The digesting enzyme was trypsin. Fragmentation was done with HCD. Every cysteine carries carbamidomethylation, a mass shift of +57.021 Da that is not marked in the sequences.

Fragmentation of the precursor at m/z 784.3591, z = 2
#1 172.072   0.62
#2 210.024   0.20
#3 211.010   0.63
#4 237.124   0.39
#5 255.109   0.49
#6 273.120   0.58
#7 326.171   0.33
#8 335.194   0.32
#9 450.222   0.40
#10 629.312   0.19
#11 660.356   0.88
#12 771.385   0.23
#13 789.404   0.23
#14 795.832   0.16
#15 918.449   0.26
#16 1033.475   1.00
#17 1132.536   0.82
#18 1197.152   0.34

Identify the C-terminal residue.
That is lysine (K).

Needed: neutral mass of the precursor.
The expression (m/z − 1.00728) × 2 evaluates to 1566.704 Da.

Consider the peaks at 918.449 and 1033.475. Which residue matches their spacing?
The gap amounts to 115.026; the matching residue is aspartate (D) at residue mass 115.027.

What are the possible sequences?
1. GNTYVDEEPIDSTK (99%)

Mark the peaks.
335.194  y3
450.222  y4
660.356  y6
789.404  y7
918.449  y8
1033.475  y9
1132.536  y10
172.072  b2
273.120  b3
771.385  y7-H2O
255.109  b3-H2O
326.171  PID internal

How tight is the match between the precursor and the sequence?
The theoretical m/z is 784.3597, which gives an error of -0.8 ppm.